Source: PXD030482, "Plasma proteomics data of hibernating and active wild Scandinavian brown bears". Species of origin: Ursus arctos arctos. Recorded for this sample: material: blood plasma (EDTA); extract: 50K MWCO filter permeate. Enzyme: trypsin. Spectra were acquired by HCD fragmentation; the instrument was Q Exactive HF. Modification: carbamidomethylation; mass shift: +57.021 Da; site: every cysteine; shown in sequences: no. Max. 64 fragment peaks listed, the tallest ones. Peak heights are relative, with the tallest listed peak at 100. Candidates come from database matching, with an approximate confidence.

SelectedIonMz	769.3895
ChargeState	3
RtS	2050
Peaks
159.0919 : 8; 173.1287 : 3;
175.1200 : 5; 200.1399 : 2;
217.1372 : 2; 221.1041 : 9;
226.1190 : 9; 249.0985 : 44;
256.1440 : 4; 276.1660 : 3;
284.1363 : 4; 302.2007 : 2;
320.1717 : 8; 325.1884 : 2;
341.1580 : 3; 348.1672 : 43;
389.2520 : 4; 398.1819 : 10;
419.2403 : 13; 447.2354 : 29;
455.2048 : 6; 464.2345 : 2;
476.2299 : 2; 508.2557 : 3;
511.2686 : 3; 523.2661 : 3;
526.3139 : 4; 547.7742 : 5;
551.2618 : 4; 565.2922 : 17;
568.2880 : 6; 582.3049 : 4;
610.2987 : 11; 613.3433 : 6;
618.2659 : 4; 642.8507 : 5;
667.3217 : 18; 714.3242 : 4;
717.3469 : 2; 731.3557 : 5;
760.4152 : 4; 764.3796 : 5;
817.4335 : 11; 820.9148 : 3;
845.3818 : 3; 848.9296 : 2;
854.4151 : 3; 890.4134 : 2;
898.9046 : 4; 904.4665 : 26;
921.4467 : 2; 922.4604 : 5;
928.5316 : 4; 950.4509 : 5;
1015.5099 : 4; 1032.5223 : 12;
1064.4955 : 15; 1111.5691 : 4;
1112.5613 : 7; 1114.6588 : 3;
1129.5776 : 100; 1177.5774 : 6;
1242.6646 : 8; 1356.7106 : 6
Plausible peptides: {"[Gln->pyro-Glu]-QHVVYGPWNLPQSGFSHLTR": "high"}
Chemical formula: C107H152N30O28; Calculated monoisotopic mass: 2305.1392 Da; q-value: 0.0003; Measured neutral mass: 2305.147 Da
Labelled peaks: 175.12 y1, 276.17 y2, 389.25 y3, 526.31 y4, 613.34 y5, 760.42 y6, 817.43 y7, 904.47 y8, 1032.52 y9, 1129.58 y10, 565.29 y10 2+, 1242.66 y11, 1356.71 y12, 848.93 y15 2+, 249.10 b2, 348.17 b3, 447.24 b4, 610.30 b5, 667.32 b6, 764.38 b7, 950.45 b8, 1064.50 b9, 1177.58 b10, 1015.51 y9-NH3, 508.26 y9-NH3 2+, 1111.57 y10-H2O, 1112.56 y10-NH3, 221.10 a2, 320.17 a3, 419.24 a4, 582.30 a5, 922.46 a8, 226.12 int(PQ), 325.19 int(NLP), 398.18 int(PWN), 455.20 int(GPWN), 511.27 int(PWNL), 159.09 imm. W